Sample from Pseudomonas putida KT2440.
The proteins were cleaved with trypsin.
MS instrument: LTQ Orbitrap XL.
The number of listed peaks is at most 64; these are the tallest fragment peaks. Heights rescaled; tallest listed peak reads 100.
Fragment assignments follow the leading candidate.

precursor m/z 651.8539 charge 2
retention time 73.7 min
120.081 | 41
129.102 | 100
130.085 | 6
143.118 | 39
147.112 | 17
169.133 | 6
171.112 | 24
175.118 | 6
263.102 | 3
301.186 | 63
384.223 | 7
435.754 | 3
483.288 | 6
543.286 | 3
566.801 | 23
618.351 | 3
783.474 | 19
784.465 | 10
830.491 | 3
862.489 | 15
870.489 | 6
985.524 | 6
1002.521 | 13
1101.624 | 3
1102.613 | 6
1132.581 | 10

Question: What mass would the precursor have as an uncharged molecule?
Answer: 1301.693 Da, the result of (m/z minus 1.00728) times 2.

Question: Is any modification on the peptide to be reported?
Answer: No.

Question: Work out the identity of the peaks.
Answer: y1 (147.112), y3 (301.186), y8 (783.474), y9(2+) (435.754), y10 (985.524), y11(2+) (566.801), b2 (171.112), b10 (1002.521), y1-H2O (129.102), y1-NH3 (130.085), a2 (143.118), internal FD (263.102), internal PTGK (384.223), internal PTGKV (483.288), immonium F (120.081)

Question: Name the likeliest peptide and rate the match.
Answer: AVFDSPTGKVPGK - firm, 99%

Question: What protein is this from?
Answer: Ribonuclease P protein component (rnpA, P0A167), residues 19 to 31.